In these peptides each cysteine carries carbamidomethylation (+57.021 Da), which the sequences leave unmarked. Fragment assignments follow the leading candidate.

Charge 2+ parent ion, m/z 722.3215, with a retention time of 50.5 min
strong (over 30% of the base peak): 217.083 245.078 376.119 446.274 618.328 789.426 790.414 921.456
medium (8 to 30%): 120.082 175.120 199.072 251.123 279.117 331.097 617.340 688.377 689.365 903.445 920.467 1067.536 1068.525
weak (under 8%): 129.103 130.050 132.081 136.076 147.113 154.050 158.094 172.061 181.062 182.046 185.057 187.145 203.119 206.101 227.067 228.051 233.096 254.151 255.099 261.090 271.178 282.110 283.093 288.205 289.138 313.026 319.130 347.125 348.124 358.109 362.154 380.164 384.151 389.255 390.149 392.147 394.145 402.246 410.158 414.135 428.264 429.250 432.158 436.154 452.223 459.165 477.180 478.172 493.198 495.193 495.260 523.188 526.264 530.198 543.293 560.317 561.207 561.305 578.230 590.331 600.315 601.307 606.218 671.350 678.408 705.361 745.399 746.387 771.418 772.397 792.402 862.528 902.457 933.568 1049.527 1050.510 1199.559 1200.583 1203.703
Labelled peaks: y1 at 175.12 | y2 at 288.21 | y3 at 389.26 | y4 at 446.27 | y5 at 561.31 | y6 at 618.33 | y7 at 689.37 | y8 at 790.41 | y9 at 921.46 | y10 at 1068.53 | y11 at 1199.56 | b2 at 245.08 | b3 at 376.12 | b4 at 523.19 | y1-NH3 at 158.09 | y2-NH3 at 271.18 | y4-H2O at 428.26 | y4-NH3 at 429.25 | y5-H2O at 543.29 | y6-H2O at 600.32 | y6-NH3 at 601.31 | y7-H2O at 671.35 | y8-H2O at 772.40 | y9-H2O at 903.45 | y9-H2O++ at 452.22 | y10-H2O at 1050.51 | b2-H2O at 227.07 | b3-H2O at 358.11 | a2 at 217.08 | a3 at 348.12 | a4 at 495.19 | int. MT at 233.10 | int. MF-CO at 251.12 | int. EM at 261.09 | int. MF at 279.12 | int. FMT-H2O at 362.15 | int. FMT at 380.16 | int. MFM at 410.16 | imm F at 120.08
Possible identities: {"DEMFMTAGN[Deamidated]GTIR": "75%", "DEMFMTAGNGTIR with an M+1 precursor": "20%"}
Deamidation and a 13C precursor both add about 1 Da.
Protein match: Cilia- and flagella-associated protein 52 (CFAP52, Q8N1V2) | Species: Homo sapiens | Measured neutral mass: 1442.628 Da

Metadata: This one is from Homo sapiens. The protease used was trypsin. How were the ions fragmented? By HCD.